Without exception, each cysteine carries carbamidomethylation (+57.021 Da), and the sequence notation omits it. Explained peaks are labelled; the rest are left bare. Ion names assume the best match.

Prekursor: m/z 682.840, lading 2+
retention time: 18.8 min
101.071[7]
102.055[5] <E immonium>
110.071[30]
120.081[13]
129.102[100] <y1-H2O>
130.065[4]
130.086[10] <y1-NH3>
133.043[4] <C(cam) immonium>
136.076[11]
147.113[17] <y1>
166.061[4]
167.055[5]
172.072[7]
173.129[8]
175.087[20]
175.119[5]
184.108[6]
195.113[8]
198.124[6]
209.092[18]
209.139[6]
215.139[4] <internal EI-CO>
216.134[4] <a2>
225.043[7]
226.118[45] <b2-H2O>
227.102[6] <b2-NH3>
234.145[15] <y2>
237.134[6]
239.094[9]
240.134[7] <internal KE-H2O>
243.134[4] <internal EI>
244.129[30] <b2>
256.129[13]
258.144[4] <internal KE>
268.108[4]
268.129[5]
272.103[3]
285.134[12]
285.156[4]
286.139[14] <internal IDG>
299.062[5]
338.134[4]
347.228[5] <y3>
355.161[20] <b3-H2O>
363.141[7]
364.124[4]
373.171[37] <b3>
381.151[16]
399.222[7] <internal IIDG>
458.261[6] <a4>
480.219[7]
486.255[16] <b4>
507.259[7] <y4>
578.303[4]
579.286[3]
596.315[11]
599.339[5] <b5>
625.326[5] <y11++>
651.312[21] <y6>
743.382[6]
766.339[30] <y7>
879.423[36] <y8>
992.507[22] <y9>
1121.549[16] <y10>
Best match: DKEIIDGSCLSK (prob. 99%)
Modifications: only the fixed ones
Calculated mass: 1363.6653 Da
Matched intensity: 64%
Protein match: Isocitrate dehydrogenase [NADP] (icd, B6EIM0)
Measured neutral mass: 1363.665 Da

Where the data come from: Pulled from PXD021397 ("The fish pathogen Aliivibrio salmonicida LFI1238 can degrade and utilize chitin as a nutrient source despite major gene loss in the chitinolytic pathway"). The sample was prepared from Aliivibrio salmonicida LFI1238. Experimental condition: strain: LFI1238; medium: minimal medium with 1% beta-chitin as sole carbon source; time: mid-exponential phase. Protease for the digest: trypsin. The spectra come from Q Exactive, and fragmentation was by HCD.